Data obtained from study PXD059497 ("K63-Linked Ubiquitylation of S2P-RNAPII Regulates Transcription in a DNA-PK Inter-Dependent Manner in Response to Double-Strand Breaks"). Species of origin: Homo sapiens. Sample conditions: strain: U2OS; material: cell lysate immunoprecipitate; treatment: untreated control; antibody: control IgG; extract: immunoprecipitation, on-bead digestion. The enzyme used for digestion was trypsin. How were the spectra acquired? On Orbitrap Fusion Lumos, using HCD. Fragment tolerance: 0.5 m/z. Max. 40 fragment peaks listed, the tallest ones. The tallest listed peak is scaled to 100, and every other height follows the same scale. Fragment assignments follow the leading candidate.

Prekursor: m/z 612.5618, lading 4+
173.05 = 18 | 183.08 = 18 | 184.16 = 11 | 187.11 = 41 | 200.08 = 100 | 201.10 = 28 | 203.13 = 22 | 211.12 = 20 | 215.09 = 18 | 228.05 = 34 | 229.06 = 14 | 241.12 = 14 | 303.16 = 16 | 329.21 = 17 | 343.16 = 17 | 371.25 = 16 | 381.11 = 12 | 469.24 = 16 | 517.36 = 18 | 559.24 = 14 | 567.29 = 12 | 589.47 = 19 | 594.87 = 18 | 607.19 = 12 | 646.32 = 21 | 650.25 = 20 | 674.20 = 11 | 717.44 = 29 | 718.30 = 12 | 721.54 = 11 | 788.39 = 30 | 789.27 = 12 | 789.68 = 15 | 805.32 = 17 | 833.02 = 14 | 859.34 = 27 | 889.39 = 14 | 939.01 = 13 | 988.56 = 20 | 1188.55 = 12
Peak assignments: 303.16 y2, 517.36 y4, 646.32 y5, 717.44 y6, 788.39 y7, 859.34 y8, 988.56 y9, 559.24 y10 2+, 1188.55 y11, 594.87 y11 2+, 228.05 b2, 343.16 b3, 211.12 b2-NH3, 721.54 b13-H2O 2+, 200.08 a2, 718.30 y6 isotope, 789.27 y7 isotope
Peptide call: NLDVMKEAMVQAEEAAAEITRK [0.99]
Modified residues: none
Share of listed intensity explained: 51%
Protein: Nucleolar protein 56 (NOP56, O00567)
Location: 417-438
Organism: Homo sapiens
Neutral mass: 2446.218 Da
Order taken from the database: N1-L2, V4-Q11, I19-T20, R21-K22